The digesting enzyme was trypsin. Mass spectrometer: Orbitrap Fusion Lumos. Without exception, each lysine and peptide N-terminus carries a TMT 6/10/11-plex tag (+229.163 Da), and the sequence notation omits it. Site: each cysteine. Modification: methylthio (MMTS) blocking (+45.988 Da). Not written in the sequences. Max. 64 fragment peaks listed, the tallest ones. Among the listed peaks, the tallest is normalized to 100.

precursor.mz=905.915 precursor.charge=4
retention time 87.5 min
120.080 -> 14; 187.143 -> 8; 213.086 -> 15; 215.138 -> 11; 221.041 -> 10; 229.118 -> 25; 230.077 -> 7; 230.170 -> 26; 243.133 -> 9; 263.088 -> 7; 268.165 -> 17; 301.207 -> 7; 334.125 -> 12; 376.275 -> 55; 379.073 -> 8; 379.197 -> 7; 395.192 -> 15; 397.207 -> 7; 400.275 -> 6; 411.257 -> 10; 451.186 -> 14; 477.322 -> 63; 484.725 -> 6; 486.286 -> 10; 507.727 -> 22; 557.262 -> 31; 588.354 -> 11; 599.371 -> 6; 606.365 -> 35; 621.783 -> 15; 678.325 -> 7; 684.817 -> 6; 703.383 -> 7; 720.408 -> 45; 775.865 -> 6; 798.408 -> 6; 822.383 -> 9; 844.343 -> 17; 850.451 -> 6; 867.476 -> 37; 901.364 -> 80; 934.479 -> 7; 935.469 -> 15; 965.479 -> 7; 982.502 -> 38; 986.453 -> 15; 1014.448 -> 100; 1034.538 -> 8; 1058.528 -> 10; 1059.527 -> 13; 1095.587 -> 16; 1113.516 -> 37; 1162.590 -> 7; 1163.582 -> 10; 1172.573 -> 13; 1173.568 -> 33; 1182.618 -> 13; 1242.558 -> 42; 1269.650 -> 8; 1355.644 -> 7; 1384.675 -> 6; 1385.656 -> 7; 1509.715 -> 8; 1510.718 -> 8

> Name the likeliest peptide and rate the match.
1. AGQY[Phospho]DGLVELATICALCNDSSLDFNETK: 99%

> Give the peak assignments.
120.080 is F immonium, 187.143 is int. TI-28, 215.138 is int. TI, 221.041 is int. CA, 229.118 is int. VE, 230.077 is int. ND, 230.170 is cleaved tag, 243.133 is int. EL, 263.088 is int. IC, 301.207 is b1, 334.125 is int. ICA, 376.275 is y1, 379.073 is int. CND, 477.322 is y2, 486.286 is b3, 588.354 is y3-18, 606.365 is y3, 703.383 is y4-17, 720.408 is y4, 844.343 is b5, 850.451 is y5-17, 867.476 is y5, 901.364 is b6, 965.479 is y6-17, 982.502 is y6, 986.453 is a7, 1014.448 is b7, 1095.587 is y7, 1113.516 is b8, 1182.618 is y8, 1242.558 is b9, 1269.650 is y9, 1355.644 is b10, 1384.675 is y10, 1509.715 is b12-18, 1510.718 is b12-18 isotope

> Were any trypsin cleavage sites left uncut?
There are none.

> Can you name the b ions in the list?
b1, b3, b5, b6, b7, b8, b9 and b10.

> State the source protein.
Sarcoplasmic/endoplasmic reticulum calcium ATPase 1 (Atp2a1, Q8R429), residues 404 to 431.